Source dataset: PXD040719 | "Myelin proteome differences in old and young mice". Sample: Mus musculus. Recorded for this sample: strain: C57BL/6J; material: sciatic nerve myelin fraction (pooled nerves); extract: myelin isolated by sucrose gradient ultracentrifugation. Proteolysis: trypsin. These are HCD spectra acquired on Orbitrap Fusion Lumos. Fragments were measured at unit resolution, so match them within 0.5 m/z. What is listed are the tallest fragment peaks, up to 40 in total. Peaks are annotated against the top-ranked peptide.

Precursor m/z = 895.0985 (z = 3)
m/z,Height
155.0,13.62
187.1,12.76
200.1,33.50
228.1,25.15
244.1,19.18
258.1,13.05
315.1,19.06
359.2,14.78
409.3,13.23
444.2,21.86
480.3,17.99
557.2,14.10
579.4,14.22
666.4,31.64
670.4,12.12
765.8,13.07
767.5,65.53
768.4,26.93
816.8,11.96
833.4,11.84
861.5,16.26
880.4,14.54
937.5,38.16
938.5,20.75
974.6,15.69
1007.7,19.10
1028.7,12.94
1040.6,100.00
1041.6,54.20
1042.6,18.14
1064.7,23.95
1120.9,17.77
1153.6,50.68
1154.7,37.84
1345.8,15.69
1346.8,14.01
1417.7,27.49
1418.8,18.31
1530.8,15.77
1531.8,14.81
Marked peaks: y3 at 409.3; y4 at 480.3; y5 at 579.4; y6 at 666.4; y7 at 767.5; y8 at 880.4; y9 at 937.5; y10 at 1040.6; y11 at 1153.6; y15 2+ at 816.8; y18 2+ at 1007.7; y20 2+ at 1120.9; y22 3+ at 833.4; b2 at 187.1; b3 at 315.1; b4 at 444.2; b5 at 557.2; b6 at 670.4; b12 at 1417.7; b13 at 1530.8; b13 2+ at 765.8; y2-H2O at 244.1; y7 iso1 at 768.4; y9 iso1 at 938.5; y10 iso1 at 1041.6; y11 iso1 at 1154.7; b12 iso1 at 1418.8; b13 iso1 at 1531.8
Peptide matches:
1. ADQELLMYSHDNIICGITSVAFSR [firm]
Mods: none; Theoretical neutral mass: 2682.2782 Da; Error: -1.7 ppm; Cleavages seen: 16 of 23; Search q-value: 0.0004; From protein: Guanine nucleotide-binding protein G(I)/G(S)/G(T) subunit beta-2 (Gnb2, P62880); Position in protein: 257-280; Taxon: Mus musculus; Measured neutral mass: 2682.274 Da